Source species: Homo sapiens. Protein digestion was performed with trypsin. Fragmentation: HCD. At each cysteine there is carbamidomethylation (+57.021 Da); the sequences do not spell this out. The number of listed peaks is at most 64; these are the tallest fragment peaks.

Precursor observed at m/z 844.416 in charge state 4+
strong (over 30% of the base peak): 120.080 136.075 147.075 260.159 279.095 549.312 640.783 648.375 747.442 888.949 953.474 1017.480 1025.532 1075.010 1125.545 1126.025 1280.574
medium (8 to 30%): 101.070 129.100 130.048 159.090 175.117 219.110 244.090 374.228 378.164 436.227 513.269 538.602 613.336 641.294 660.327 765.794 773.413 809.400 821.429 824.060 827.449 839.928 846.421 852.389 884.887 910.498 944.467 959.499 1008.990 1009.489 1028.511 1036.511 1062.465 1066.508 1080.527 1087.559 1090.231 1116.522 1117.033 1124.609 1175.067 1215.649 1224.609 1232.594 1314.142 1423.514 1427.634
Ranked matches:
1. GAHGIIVVYDVTDQESFNNVKQWLQEIDR with an M+1 precursor (85%)
Mods: none | Share of listed intensity explained: 65% | From protein: Ras-related protein Rab-1A (RAB1A, P62820) | Residues: 83-111 | Observed mass: 3373.635 Da (M+1 peak) | Residues the ladder does not order: G1-I5, D13-Q14, S16-V20, Q25-D28
Fragment annotation: 175.117 (y1); 660.327 (y5); 773.413 (y6); 959.499 (y7); 1087.559 (y8); 1215.649 (y9); 888.949 (y14++); 953.474 (y15++); 1075.010 (y17++); 1125.545 (y18++); 1175.067 (y19++); 1232.594 (y20++); 1314.142 (y21++); 436.227 (b5); 549.312 (b6); 648.375 (b7); 747.442 (b8); 374.228 (b8++); 910.498 (b9); 1025.532 (b10); 513.269 (b10++); 1124.609 (b11); 613.336 (b12++); 944.467 (y15-H2O++); 1008.990 (y16-NH3++); 1066.508 (y17-NH3++); 1116.522 (y18-H2O++); 1117.033 (y18-NH3++); 101.070 (a2); 839.928 (precursor-NH3++++); 244.090 (int(DQ)); 279.095 (int(YD)); 378.164 (int(VYD)); 120.080 (imm F); 136.075 (imm Y); 159.090 (imm W); 1009.489 (y16-NH3++ iso1)